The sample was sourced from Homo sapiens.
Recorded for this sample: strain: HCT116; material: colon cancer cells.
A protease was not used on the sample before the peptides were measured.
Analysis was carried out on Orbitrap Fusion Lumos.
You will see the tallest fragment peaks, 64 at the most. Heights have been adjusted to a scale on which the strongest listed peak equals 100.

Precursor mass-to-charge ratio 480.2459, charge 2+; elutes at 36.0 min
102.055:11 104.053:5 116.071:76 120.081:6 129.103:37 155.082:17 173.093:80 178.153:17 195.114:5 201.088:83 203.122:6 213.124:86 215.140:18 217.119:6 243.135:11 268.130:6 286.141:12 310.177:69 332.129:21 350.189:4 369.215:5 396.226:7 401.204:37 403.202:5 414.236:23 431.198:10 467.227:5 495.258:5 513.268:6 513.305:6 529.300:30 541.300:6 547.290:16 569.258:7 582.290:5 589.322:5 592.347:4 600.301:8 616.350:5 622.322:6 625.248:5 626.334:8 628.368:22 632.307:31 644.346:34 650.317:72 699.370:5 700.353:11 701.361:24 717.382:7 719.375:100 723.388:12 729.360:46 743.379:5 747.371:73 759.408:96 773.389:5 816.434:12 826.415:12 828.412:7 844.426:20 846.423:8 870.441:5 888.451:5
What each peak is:
- y1, 116.071
- y2, 217.119
- y4, 401.204
- y5, 529.300
- y6, 628.368
- y7, 759.408
- y8, 888.451
- b2, 201.088
- b3, 332.129
- b4, 431.198
- b7, 743.379
- b8, 844.426
- y3-18, 286.141
- y8-18, 870.441
- b8-18, 826.415
- a2, 173.093
- a4, 403.202
- a8, 816.434
- internal KPST, 414.236
- imm E, 102.055
- imm M, 104.053
Match: AEMVKPSTP (prob. 0.99)
Modifications: none
Calculated monoisotopic mass: 958.4794 Da
Mass error: -2.2 ppm
Bond coverage: 7 of 8
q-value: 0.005
Protein: Nonsense-mediated mRNA decay factor SMG9 (SMG9, Q9H0W8)